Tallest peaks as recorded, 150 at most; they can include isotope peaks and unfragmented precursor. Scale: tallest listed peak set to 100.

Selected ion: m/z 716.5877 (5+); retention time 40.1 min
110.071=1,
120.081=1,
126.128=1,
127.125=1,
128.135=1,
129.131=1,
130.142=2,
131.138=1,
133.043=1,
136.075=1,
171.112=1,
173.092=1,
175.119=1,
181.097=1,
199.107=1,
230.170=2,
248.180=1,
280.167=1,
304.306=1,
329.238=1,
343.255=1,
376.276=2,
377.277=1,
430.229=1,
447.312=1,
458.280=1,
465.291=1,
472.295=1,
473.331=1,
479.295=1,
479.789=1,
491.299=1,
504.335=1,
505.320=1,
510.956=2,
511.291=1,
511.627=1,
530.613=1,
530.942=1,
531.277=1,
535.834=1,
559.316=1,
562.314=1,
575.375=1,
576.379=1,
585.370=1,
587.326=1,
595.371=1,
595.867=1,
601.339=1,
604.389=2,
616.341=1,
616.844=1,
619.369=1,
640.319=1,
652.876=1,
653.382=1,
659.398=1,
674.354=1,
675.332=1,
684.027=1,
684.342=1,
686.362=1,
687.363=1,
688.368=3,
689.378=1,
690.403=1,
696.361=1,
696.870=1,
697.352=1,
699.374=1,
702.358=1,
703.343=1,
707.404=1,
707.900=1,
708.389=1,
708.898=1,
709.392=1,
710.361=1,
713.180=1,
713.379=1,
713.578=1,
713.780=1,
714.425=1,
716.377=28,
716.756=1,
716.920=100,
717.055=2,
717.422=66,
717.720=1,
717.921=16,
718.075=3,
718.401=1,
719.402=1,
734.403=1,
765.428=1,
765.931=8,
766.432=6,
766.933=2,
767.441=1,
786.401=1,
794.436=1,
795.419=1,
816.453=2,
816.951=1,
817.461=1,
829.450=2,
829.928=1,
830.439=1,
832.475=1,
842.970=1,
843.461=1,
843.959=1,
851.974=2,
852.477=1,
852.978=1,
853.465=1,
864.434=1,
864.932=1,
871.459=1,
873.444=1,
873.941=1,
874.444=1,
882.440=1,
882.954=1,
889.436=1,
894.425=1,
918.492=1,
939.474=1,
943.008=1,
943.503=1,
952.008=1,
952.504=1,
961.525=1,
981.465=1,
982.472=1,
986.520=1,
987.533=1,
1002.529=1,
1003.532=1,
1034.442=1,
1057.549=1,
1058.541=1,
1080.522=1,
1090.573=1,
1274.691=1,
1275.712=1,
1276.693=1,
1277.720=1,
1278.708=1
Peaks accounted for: 376.276 = y1, 504.335 = y2, 575.375 = y3, 832.475 = y5, 595.371 = y6(2+), 652.876 = y7(2+), 765.931 = y9(2+), 510.956 = y9(3+), 816.453 = y10(2+), 851.974 = y11(2+), 616.341 = b9(2+), 696.361 = b10(2+), 795.419 = b12(2+), 882.440 = b14(2+), 842.970 = y11-H2O(2+), 843.461 = y11-NH3(2+), 687.363 = b10-H2O(2+), 786.401 = b12-H2O(2+), 829.928 = b13-H2O(2+), 873.444 = b14-H2O(2+), 713.180 = parent-NH3(5+), 120.081 = immonium F, 133.043 = immonium C(cam), 230.170 = cleaved tag, 126.128 = tag reporter, 127.125 = tag reporter, 128.135 = tag reporter, 129.131 = tag reporter, 130.142 = tag reporter, 131.138 = tag reporter, 377.277 = y1+i, 511.291 = y9(3+)+i, 511.627 = y9(3+)+2i, 576.379 = y3+i, 595.867 = y6(2+)+i, 616.844 = b9(2+)+i, 653.382 = y7(2+)+i, 713.379 = parent-NH3(5+)+i, 713.578 = parent-NH3(5+)+2i, 713.780 = parent-NH3(5+)+3i, 766.432 = y9(2+)+i, 766.933 = y9(2+)+2i, 767.441 = y9(2+)+3i, 816.951 = y10(2+)+i, 843.959 = y11-NH3(2+)+i, 852.477 = y11(2+)+i, 852.978 = y11(2+)+2i, 873.941 = b14-H2O(2+)+i, 874.444 = b14-H2O(2+)+2i
Proposed peptides:
* EFIAK[TMT6plex]AINDC[Carbamidomethyl]PTSSLATPEDK[TMT6plex]EQAQK[TMT6plex] (high, 99%)
Mods: a TMT 6/10/11-plex tag on K5, carbamidomethylation on C10, a TMT 6/10/11-plex tag on K21 and a TMT 6/10/11-plex tag on K26
Elemental formula: C147[13C]12H259N36[15N]3O51S
Precursor mass error: +3.2 ppm
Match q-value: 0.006
Residues whose order the peaks leave open: E1-D9, P11-T12, P18-E19, E22-Q23

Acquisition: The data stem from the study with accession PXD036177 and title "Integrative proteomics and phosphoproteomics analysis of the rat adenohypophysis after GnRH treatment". The sample comes from Rattus norvegicus. The sample: material: adenohypophysis; multiplexed conditions: negative control and GnRH (gonadorelin) treated. Digest: trypsin. Spectra were recorded on Q Exactive HF using HCD fragmentation.